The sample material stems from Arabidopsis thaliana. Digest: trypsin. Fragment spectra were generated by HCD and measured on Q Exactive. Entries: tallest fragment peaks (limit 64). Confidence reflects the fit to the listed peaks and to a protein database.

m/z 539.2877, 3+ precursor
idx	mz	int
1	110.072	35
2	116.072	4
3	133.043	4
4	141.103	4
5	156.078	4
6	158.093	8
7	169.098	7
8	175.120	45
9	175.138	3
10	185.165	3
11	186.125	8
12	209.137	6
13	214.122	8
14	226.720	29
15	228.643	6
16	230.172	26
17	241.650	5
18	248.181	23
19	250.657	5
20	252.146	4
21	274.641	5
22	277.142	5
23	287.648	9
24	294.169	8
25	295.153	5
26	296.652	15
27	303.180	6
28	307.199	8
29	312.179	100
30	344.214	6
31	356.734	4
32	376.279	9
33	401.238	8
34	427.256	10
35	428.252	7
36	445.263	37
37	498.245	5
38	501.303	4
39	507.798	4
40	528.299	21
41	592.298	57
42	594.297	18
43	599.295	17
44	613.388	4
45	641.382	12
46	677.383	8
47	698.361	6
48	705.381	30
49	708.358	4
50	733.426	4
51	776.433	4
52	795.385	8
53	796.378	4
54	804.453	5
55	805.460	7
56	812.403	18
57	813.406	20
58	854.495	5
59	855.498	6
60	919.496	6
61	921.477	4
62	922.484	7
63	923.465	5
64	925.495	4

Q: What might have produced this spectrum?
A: (tmt)-NTM(ox)LVNVTADHR
Chance of being right: 90%

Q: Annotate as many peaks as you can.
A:
ion	m/z
y1	175.120
y2	312.179
y4	498.245
y5	599.295
y6	698.361
y7	812.403
b1	344.214
b2	445.263
b3	592.298
b4	705.381
b5	804.453
y1-NH3	158.093
y2-H2O	294.169
y2-NH3	295.153
y7-NH3	795.385
b2-H2O	427.256
b3-CH4SO	528.299
b4-CH4SO	641.382
b6-CH4SO	854.495
a4	677.383
internal VN-CO	186.125
internal VN	214.122
imm H	110.072
whole tag	230.172
y7-NH3 13C	796.378

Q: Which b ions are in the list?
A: b1, b2, b3, b4 and b5.

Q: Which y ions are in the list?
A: y1, y2, y4, y5, y6 and y7.

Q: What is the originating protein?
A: Dihydrolipoyllysine-residue acetyltransferase component 4 of pyruvate dehydrogenase complex, chloroplastic (LTA2, Q9SQI8), residues 443 to 454; it is shared, with other genes numbering 2.

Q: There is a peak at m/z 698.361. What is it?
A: mz=698.361; ion=y6; description=the last 6 residues (VTADHR), charge 1+